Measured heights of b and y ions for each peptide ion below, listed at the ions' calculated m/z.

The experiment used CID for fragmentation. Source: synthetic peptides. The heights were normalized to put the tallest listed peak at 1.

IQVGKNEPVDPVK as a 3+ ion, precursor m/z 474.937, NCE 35
242.150/0.190 [b2]
327.695/0.060 [y6^2]
341.218/0.050 [b3]
343.234/0.180 [y3]
385.214/0.060 [b7^2]
433.740/0.010 [b8^2]
458.261/0.020 [y4]
540.788/0.110 [b10^2]
541.796/0.170 [y10^2]
557.329/0.010 [y5]
591.330/1.000 [y11^2]
638.848/0.010 [b12^2]
654.382/0.110 [y6]
655.359/0.140 [y12^2]
769.420/0.030 [b7]

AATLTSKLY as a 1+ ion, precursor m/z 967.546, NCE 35
423.260/0.030 [y3]
458.261/0.050 [b5]
510.292/0.050 [y4]
545.293/0.070 [b6]
611.340/0.040 [y5]
673.388/0.190 [b7]
724.424/0.030 [y6]
786.472/1.000 [b8]
825.472/0.030 [y7]

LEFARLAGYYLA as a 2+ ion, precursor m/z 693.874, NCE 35
203.139/0.020 [y2]
243.134/0.010 [b2]
366.202/0.170 [y3]
511.277/0.030 [b9^2]
529.266/0.050 [y4]
572.811/0.040 [y10^2]
586.287/0.090 [y5]
592.809/0.710 [b10^2]
617.341/0.030 [b5]
649.351/1.000 [b11^2]
657.324/0.050 [y6]
730.425/0.070 [b6]
770.408/0.020 [y7]
801.462/0.330 [b7]
858.483/0.080 [b8]
926.509/0.030 [y8]
997.547/0.020 [y9]
1021.547/0.640 [b9]
1144.615/0.050 [y10]
1184.610/0.310 [b10]

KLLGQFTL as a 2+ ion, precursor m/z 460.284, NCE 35
132.102/0.070 [y1]
233.150/0.270 [y2]
242.186/0.150 [b2]
344.213/0.020 [b6^2]
355.270/0.530 [b3]
380.218/0.910 [y3]
394.737/0.610 [b7^2]
412.292/0.080 [b4]
508.277/0.040 [y4]
540.350/0.960 [b5]
565.298/0.420 [y5]
678.382/0.270 [y6]
687.419/0.420 [b6]
788.466/1.000 [b7]
791.466/0.010 [y7]

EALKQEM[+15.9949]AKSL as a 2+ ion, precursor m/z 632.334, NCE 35
201.087/0.070 [b2]
219.134/0.120 [y2]
283.154/0.020 [y5^2]
285.666/0.120 [b5^2]
314.171/0.190 [b3]
347.229/0.210 [y3]
347.676/0.050 [y6^2]
350.187/0.020 [b6^2]
418.266/0.110 [y4]
423.705/0.100 [b7^2]
442.266/0.050 [b4]
459.223/0.150 [b8^2]
475.752/0.200 [y8^2]
523.271/0.130 [b9^2]
532.294/0.200 [y9^2]
565.301/0.270 [y5]
566.787/1.000 [b10^2]
567.813/0.470 [y10^2]
570.325/0.180 [b5]
694.344/0.120 [y6]
699.367/0.210 [b6]
822.403/0.270 [y7]
846.403/0.230 [b7]
917.440/0.410 [b8]
950.498/0.250 [y8]
1045.535/0.280 [b9]
1063.582/0.030 [y9]

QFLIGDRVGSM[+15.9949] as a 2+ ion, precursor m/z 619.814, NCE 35
253.085/0.041 [y2]
276.134/0.068 [b2]
310.107/0.082 [y3]
389.218/0.247 [b3]
409.175/0.068 [y4]
425.708/0.110 [y8^2]
482.250/0.055 [y9^2]
502.302/0.493 [b4]
537.291/0.014 [b10^2]
555.784/0.041 [y10^2]
559.324/0.041 [b5]
565.276/0.110 [y5]
674.351/0.041 [b6]
680.303/0.096 [y6]
737.325/1.000 [y7]
830.452/0.041 [b7]
850.409/0.343 [y8]
929.520/0.096 [b8]
963.493/0.151 [y9]
986.542/0.041 [b9]
1073.574/0.027 [b10]

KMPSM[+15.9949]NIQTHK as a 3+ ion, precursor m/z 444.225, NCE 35
130.575/0.010 [b2^2]
147.113/0.030 [y1]
260.143/0.090 [b2]
313.685/0.010 [y5^2]
353.157/0.030 [b6^2]
357.195/0.020 [b3]
370.706/0.020 [y6^2]
385.219/0.050 [y3]
409.699/0.040 [b7^2]
473.728/0.010 [b8^2]
487.740/0.040 [y8^2]
513.278/0.150 [y4]
524.252/0.020 [b9^2]
536.266/1.000 [y9^2]
591.263/0.040 [b5]
592.781/0.120 [b10^2]
601.786/0.390 [y10^2]
626.362/0.020 [y5]
705.306/0.030 [b6]
740.405/0.020 [y6]